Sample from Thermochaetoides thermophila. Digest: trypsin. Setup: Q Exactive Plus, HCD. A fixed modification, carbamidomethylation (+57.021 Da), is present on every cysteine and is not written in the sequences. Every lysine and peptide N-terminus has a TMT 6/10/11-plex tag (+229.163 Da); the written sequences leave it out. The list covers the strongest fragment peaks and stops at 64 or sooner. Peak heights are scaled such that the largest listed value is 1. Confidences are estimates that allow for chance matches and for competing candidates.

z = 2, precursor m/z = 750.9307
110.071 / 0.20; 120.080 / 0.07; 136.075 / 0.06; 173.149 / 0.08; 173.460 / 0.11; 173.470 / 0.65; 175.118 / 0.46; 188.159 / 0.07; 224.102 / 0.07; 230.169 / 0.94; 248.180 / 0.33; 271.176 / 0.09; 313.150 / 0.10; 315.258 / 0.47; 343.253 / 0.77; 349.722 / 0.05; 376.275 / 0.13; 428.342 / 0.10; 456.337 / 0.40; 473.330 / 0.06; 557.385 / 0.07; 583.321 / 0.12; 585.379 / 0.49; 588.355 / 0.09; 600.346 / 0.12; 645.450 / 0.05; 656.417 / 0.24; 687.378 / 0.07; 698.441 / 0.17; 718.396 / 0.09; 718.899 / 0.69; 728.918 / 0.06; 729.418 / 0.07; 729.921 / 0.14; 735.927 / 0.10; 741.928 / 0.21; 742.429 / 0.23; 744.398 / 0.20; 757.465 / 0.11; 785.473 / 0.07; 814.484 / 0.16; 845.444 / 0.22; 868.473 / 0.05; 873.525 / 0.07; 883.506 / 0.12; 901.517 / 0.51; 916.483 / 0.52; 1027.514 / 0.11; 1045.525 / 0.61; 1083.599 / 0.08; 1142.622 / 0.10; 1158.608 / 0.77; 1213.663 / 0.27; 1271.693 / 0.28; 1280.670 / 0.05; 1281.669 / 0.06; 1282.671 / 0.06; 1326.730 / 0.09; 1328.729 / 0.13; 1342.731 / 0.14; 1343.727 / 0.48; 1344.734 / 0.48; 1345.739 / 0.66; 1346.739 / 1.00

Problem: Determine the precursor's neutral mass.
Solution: 1499.847 Da, where the mass equals 2 times (m/z − 1.00728).

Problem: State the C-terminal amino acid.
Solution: Arginine, R.

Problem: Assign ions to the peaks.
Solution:
175.118: y1
600.346: y6
687.378: y7
744.398: y8
845.444: y9
916.483: y10
1045.525: y11
1158.608: y12
343.253: b1
456.337: b2
585.379: b3
656.417: b4
757.465: b5
814.484: b6
901.517: b7
1142.622: b10
1213.663: b11
271.176: y2-NH3
583.321: y6-NH3
1027.514: y11-H2O
883.506: b7-H2O
315.258: a1
428.342: a2
557.385: a3
873.525: a7
741.928: prec-H2O++
313.150: int PSGA
230.169: whole tag
742.429: prec-H2O++ 13C

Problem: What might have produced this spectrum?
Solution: LIEATGSPSGAIR [near certain, 99%]

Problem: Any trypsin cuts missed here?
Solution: No, none.

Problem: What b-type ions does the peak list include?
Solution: b1, b2, b3, b4, b5, b6, b7, b10 and b11.

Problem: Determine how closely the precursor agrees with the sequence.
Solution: With a calculated m/z of 750.9328, the error comes to -2.8 ppm.